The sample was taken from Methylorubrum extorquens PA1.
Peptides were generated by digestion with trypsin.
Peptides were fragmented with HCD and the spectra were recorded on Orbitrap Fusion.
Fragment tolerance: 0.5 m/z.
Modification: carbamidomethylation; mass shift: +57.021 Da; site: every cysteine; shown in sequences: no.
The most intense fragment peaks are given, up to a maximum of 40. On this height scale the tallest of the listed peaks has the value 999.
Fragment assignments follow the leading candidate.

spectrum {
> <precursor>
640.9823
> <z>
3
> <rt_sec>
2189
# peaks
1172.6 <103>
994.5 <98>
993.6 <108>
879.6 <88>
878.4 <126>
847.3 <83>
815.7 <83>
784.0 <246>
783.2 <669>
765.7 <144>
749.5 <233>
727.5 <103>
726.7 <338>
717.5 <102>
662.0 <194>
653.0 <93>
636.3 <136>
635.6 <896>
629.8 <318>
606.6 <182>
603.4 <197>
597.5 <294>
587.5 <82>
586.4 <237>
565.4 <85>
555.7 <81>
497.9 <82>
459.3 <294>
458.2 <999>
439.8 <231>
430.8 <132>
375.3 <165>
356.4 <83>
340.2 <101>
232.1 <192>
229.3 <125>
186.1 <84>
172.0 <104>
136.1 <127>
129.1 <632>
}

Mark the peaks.
232.1: y2; 458.2: y4; 586.4: y5; 749.5: y6; 375.3: y6^2; 878.4: y7; 439.8: y7^2; 993.6: y8; 597.5: y10^2; 662.0: y11^2; 726.7: y12^2; 783.2: y13^2; 847.3: y14^2; 172.0: b2; 229.3: b3; 1172.6: b11; 653.0: y11-H2O^2; 717.5: y12-H2O^2; 340.2: b4-NH3; 136.1: immonium Y; 459.3: y4 13C; 587.5: y5 13C; 879.6: y7 13C

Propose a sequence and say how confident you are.
1. NGGKLEESLDEYKPEGR [99%]

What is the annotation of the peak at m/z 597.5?
The peak at m/z 597.5 belongs to y10^2, i.e. the last 10 residues (SLDEYKPEGR), charge 2+.

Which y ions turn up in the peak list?
y2, y4, y5, y6, y7, y8, y10, y11, y12, y13 and y14.